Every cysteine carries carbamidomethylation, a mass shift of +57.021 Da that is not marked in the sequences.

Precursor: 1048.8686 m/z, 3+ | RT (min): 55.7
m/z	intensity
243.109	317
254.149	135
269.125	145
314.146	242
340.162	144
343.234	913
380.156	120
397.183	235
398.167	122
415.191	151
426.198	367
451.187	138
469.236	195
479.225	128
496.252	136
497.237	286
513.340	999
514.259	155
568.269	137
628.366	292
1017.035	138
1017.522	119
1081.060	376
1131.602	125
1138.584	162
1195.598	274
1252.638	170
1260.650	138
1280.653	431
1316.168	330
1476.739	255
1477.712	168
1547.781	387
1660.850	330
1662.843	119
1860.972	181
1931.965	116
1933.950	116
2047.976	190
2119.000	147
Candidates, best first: {"VTAGNAAGLNDGATASIIASEEFAREN(deam)GLPVK": "90%"}
Formula: C134H218N38O49; Error: +3.3 ppm; Bonds covered: 15 of 31; Order not shown by the fragments: V1-A6, G8-L9, G12-A13, T14-A15, S16-I17, S20-E21, F23-E26, G28-L29, P30-K32
Fragment assignments:
243.109	317	internal-AGN
254.149	135	b3-H2O
269.125	145	unassigned
314.146	242	internal-AGNA
340.162	144	unassigned
343.234	913	y3
380.156	120	unassigned
397.183	235	unassigned
398.167	122	unassigned
415.191	151	unassigned
426.198	367	b5-NH3
451.187	138	unassigned
469.236	195	unassigned
479.225	128	unassigned
496.252	136	b6-H2O
497.237	286	b6-NH3
513.340	999	y5
514.259	155	b6
568.269	137	b7-NH3
628.366	292	y6
1017.035	138	y19 2+
1017.522	119	unassigned
1081.060	376	y21 2+
1131.602	125	y10
1138.584	162	y22 2+
1195.598	274	y23 2+
1252.638	170	unassigned
1260.650	138	y11
1280.653	431	y25 2+
1316.168	330	y26 2+
1476.739	255	y13
1477.712	168	unassigned
1547.781	387	y14
1660.850	330	y15
1662.843	119	unassigned
1860.972	181	y17
1931.965	116	unassigned
1933.950	116	unassigned
2047.976	190	unassigned
2119.000	147	unassigned

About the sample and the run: organism=Streptomyces peucetius subsp. caesius. Digestion of the proteins employed trypsin. Instrument = Q Exactive HF; fragmentation = HCD.